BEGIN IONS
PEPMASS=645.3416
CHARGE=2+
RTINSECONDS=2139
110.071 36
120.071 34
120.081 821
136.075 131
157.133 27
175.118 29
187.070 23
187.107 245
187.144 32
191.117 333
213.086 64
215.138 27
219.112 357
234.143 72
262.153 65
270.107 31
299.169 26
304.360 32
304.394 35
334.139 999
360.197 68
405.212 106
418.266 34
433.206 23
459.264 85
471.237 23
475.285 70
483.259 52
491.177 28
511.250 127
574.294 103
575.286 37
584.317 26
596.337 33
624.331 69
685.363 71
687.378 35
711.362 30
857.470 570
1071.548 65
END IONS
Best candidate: FADVPN(deam)GLGAISK (toss-up, 45%); or FADVPN(deam)GLGALSK (toss-up, 45%)
Mass alone cannot separate the I and L versions.
Identified fragments, taking the likeliest candidate:
- 234.143: y2
- 418.266: y4
- 475.285: y5
- 857.470: y9
- 219.112: b2
- 334.139: b3
- 433.206: b4
- 191.117: a2
- 405.212: a4
- 187.070: internal AD
- 213.086: internal PN(deam)
- 270.107: internal PN(deam)G
- 299.169: internal GLGA
- 511.250: internal PN(deam)GLGA
- 120.081: imm. F

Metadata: Origin (species): Prorocentrum donghaiense. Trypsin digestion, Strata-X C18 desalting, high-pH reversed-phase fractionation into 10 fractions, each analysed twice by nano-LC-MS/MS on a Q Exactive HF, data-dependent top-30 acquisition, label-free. The sample: material: cells (field phytoplankton); setting: coastal sea, dinoflagellate bloom area; extract: tryptic peptides, high-pH reversed-phase fraction. The digest was prepared with trypsin. Fragmentation: HCD; instrument: Q Exactive HF.